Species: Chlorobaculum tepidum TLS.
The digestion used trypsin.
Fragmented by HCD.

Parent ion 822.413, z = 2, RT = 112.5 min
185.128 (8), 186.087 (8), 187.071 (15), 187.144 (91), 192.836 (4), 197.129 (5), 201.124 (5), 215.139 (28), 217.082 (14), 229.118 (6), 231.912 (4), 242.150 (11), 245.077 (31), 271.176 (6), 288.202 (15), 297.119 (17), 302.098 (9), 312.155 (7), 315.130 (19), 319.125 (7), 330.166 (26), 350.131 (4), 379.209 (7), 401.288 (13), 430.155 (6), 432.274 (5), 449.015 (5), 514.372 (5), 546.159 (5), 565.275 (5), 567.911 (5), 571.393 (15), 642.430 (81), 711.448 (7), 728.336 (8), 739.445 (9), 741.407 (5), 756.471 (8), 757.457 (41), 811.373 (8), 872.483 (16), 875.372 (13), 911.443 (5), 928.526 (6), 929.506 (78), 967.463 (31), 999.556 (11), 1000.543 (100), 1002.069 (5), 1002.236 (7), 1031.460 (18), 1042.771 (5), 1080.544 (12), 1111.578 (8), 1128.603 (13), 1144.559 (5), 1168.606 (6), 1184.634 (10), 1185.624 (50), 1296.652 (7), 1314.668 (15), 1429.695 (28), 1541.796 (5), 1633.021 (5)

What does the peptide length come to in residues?
It contains 16 residues.

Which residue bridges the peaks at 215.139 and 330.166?
Taking the difference yields 115.027, in agreement with aspartate (D), residue mass 115.027.

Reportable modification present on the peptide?
Yes. To be listed: deamidation on N10.

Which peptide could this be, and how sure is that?
TLDEGQAGDN[Deamidated]AGLLLR
Match confidence: near certain

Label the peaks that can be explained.
  288.202 y2
  401.288 y3
  514.372 y4
  571.393 y5
  642.430 y6
  757.457 y7
  872.483 y8
  929.506 y9
  1000.543 y10
  1128.603 y11
  1185.624 y12
  1314.668 y13
  1429.695 y14
  215.139 b2
  330.166 b3
  271.176 y2-NH3
  1111.578 y11-NH3
  1168.606 y12-NH3
  1296.652 y13-H2O
  197.129 b2-H2O
  312.155 b3-H2O
  187.144 a2
  186.087 int GQ
  187.071 int EG
  201.124 int LD-CO
  217.082 int DE-CO
  229.118 int LD
  242.150 int AGL
  245.077 int DE
  297.119 int EGQ-H2O
  302.098 int DEG
  315.130 int EGQ
  430.155 int DEGQ

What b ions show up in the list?
b2 and b3.